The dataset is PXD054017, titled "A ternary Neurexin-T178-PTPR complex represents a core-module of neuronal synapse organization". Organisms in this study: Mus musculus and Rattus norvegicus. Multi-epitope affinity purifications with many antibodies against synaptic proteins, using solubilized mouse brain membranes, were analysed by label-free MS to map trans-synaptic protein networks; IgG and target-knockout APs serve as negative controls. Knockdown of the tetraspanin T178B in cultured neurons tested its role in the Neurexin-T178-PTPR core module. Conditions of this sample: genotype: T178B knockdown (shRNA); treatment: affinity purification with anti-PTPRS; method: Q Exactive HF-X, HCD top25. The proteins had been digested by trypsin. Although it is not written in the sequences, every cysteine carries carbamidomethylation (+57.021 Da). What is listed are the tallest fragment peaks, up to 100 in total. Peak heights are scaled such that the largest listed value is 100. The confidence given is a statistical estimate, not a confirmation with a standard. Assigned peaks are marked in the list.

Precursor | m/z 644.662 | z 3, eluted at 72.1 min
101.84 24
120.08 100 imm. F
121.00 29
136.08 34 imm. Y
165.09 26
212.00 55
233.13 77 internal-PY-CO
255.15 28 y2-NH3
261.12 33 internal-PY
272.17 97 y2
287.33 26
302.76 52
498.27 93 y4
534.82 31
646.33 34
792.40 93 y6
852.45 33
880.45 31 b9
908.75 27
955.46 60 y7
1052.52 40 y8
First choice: APFPAAPDIPYFFPEPR
ID confidence: very likely, 90%
Close rivals: none
Explained intensity: 67% | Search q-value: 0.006 | Taxon: Rattus norvegicus | Order not fixed by the main ion series: A1-I9, P14-E15, P16-R17